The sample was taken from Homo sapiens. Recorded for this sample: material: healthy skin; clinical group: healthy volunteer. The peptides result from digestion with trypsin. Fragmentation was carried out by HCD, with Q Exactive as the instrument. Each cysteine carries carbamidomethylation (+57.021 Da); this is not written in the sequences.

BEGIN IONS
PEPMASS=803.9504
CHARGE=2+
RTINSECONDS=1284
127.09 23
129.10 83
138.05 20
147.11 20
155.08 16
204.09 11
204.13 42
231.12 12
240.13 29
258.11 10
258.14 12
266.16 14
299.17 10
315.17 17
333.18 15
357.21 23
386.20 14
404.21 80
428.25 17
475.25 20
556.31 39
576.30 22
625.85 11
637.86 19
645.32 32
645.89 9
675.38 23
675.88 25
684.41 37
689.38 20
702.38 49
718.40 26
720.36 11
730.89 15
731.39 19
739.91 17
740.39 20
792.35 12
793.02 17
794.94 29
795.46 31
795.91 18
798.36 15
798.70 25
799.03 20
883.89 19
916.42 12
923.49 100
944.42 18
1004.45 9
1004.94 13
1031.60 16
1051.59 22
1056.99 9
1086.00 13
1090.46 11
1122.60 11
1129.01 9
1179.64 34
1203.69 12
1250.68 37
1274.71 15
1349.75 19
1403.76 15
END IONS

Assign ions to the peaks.
147.11 y1 | 204.13 y2 | 333.18 y3 | 404.21 y4 | 475.25 y5 | 576.30 y6 | 689.38 y7 | 923.49 y9 | 1051.59 y10 | 1179.64 y12 | 1250.68 y13 | 625.85 y13++ | 1349.75 y14 | 675.38 y14++ | 739.91 y15++ | 258.14 b2 | 357.21 b3 | 428.25 b4 | 556.31 b6 | 684.41 b7 | 1031.60 b10 | 1203.69 b12 | 1274.71 b13 | 637.86 b13++ | 1403.76 b14 | 702.38 b14++ | 730.89 b15++ | 129.10 y1-H2O | 315.17 y3-H2O | 386.20 y4-H2O | 731.39 y15-NH3++ | 240.13 b2-H2O | 794.94 p-H2O++ | 258.11 internal-AEG | 299.17 internal-VAGA | 675.88 y14++ 13C

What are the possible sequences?
KEVAGAKPHITAAEGK 99%